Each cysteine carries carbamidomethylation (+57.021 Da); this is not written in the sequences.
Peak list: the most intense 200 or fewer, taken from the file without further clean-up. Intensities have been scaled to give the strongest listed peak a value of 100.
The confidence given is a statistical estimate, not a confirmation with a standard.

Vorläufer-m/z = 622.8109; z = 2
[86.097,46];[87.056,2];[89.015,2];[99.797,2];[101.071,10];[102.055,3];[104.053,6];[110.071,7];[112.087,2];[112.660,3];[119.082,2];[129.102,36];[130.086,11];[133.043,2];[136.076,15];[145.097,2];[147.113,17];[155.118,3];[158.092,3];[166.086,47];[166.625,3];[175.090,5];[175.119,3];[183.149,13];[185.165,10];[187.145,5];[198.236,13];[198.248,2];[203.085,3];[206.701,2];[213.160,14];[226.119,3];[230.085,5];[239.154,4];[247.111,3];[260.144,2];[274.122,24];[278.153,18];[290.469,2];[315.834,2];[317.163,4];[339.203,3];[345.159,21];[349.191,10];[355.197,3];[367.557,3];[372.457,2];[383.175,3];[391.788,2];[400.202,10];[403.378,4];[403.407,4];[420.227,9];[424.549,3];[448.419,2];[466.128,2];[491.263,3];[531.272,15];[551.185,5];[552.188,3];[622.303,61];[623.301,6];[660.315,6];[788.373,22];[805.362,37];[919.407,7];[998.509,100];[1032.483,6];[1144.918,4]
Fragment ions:
- y_1 +R, 175.119
- y_5, 531.272
- y_6 +E, 660.315
- y_7 +Q, 788.373
- y_9 +PI, 998.509
- b_2 +VM[Oxidation], 247.111
- y_1-NH3, 158.092
- internal GPA, 226.119
- internal PIQ, 339.203
- Imm-L/I, 86.097
- Imm-Q, 101.071
- Imm-E, 102.055
- Imm-M, 104.053
- Imm-R-NH3, 112.087
Assignment: VM[Oxidation]PIQEGPAMR (almost certain)
Precursor error: +1.6 ppm; Share of listed intensity explained: 31%; Bond coverage: 5 of 10; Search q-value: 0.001

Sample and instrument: The sample was obtained from Schistosoma mansoni. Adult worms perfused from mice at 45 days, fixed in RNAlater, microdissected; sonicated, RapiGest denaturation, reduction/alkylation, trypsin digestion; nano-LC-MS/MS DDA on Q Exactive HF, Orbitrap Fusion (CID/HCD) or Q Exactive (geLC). The sample: material: esophageal fragment; time: adult, 45 days after mouse infection. Proteolytic enzyme: trypsin.